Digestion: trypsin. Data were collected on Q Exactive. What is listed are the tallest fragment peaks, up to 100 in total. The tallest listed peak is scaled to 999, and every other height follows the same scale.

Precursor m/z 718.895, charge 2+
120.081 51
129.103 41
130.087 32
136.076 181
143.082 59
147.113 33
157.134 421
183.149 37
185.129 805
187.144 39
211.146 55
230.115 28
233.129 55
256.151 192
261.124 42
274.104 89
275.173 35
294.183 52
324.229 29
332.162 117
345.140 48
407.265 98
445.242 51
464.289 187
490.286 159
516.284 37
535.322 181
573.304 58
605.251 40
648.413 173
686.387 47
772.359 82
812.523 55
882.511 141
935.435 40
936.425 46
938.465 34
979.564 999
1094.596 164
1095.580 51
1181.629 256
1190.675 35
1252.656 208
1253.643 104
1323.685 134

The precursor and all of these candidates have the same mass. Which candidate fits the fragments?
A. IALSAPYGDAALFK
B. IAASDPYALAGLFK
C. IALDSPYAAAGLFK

IAASDPYALAGLFK, choice B.

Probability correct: 99%
Explained peaks: immonium F at 120.081; y1-H2O at 129.103; y1-NH3 at 130.087; immonium Y at 136.076; int AA at 143.082; y1 at 147.113; a2 at 157.134; b2 at 185.129; int AAS at 230.115; int PY-CO at 233.129; int PY at 261.124; int ASD at 274.104; y2 at 294.183; int PYA at 332.162; int AASD at 345.140; y3 at 407.265; y4 at 464.289; y9^2 at 490.286; int PYALA at 516.284; y5 at 535.322; int PYALAG at 573.304; y6 at 648.413; y8 at 882.511; y9 at 979.564; y10 at 1094.596; y11 at 1181.629; y12 at 1252.656; y13 at 1323.685